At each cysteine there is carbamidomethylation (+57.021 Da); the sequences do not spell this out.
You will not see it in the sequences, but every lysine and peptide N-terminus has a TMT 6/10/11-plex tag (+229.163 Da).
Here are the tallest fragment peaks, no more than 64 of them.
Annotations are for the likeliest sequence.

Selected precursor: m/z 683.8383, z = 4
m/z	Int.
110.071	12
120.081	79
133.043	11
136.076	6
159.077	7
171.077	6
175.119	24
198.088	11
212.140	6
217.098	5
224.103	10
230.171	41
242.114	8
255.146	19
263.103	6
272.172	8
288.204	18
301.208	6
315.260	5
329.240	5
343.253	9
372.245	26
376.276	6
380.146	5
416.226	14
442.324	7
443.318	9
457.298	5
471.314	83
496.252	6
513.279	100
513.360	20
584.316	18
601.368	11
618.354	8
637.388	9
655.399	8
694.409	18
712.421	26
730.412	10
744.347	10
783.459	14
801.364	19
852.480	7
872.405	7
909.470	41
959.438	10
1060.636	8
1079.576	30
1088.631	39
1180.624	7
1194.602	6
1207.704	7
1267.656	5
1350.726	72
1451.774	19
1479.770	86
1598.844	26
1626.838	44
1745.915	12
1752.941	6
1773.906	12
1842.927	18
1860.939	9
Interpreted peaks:
y1 175.119
y2 272.172
y4 416.226
y5 513.279
y6 584.316
y7 744.347
y8 801.364
y9 872.405
y10 959.438
b1 343.253
b2 457.298
b5 1088.631
b6^2 618.354
b7 1350.726
b8 1479.770
b9 1626.838
b10 1773.906
b11 1860.939
y2-NH3 255.146
y5-NH3 496.252
b11-H2O 1842.927
a1 315.260
a5 1060.636
a8 1451.774
a9 1598.844
a10 1745.915
internal SA 159.077
internal PGS-H2O 224.103
internal PGS 242.114
internal FD 263.103
imm. F 120.081
imm. C(cam) 133.043
tag ion 230.171
First choice: INNCKFDEFFSAGCAPGSPR
Assignment confidence: 0.99
Close rivals: none
Molecular formula: C114[13C]8H184N30[15N]2O35S2; Precursor mass error: -0.4 ppm; Matched intensity: 64%; Backbone bonds with an ion: 16 of 19; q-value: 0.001; Protein's organism: Bos taurus; Stretches of unproven order: N3-K5, G17-S18

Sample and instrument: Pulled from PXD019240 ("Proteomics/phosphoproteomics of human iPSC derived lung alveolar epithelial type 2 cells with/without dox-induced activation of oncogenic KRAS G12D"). The specimen is from Homo sapiens. Experimental condition: strain: iPSC line with NKX2-1 GFP and SFTPC tdTomato reporters; material: iPSC-derived alveolar epithelial type 2 cells; genotype: doxycycline-inducible KRAS G12D in AAVS1; extract: whole proteome; tmt mix: doxycycline vs vehicle. Proteins were digested with trypsin. The instrument in this experiment was Q Exactive HF-X. These are deconvoluted peaks, so an ion of higher charge, the precursor included, can appear at its 1+ m/z.